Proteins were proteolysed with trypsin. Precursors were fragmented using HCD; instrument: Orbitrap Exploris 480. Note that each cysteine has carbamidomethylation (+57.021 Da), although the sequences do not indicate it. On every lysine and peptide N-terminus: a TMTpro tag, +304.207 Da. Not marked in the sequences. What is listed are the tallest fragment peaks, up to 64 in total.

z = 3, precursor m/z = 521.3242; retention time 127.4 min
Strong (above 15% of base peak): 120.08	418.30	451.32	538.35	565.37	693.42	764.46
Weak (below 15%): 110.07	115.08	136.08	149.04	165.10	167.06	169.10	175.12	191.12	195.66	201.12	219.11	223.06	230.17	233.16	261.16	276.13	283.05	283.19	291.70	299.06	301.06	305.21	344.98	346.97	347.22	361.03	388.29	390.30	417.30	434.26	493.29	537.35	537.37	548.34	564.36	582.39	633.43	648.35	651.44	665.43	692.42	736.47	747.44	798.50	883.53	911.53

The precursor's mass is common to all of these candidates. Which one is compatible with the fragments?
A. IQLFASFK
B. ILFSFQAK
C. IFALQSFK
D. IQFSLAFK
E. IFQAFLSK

Result: E, IFQAFLSK.

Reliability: 0.99
Identified fragments: imm(F) = 120.08 | int. AF-CO = 191.12 | int. LS = 201.12 | int. AF = 219.11 | int. FL-CO = 233.16 | int. FL = 261.16 | int. FQ = 276.13 | intact tag = 305.21 | a1 = 390.30 | b1 = 418.30 | y1 = 451.32 | a2 = 537.37 | y2 = 538.35 | b2 = 565.37 | y3-H2O = 633.43 | y3 = 651.44 | a3 = 665.43 | b3 = 693.42 | a4 = 736.47 | b4-NH3 = 747.44 | b4 = 764.46 | y4 = 798.50 | a5 = 883.53 | b5 = 911.53